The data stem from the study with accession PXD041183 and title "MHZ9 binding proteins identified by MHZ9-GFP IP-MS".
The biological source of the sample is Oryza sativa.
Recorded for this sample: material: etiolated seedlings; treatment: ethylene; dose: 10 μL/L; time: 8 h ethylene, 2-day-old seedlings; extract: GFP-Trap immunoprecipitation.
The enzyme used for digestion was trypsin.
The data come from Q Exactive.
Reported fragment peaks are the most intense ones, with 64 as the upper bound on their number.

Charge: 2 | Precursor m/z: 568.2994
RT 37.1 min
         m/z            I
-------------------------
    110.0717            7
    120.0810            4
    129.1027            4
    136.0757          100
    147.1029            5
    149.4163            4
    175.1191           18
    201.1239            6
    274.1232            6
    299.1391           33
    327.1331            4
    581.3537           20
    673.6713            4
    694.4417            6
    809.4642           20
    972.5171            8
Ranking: {"YYDLGVLHR": "very strong, 99%"}
PTMs: none
Precursor error: +1.8 ppm
Matched intensity: 86%
Source protein: Isocitrate dehydrogenase [NADP] (Os01g0654500, A0A8J8XY43)
Species: Oryza sativa
Stretches of unproven order: G5-H8
Interpreted peaks: 136.0757 is imm(Y), 299.1391 is a2, 581.3537 is y5, 809.4642 is y7, 175.1191 is y1, 972.5171 is y8, 110.0717 is imm(H), 694.4417 is y6, 327.1331 is b2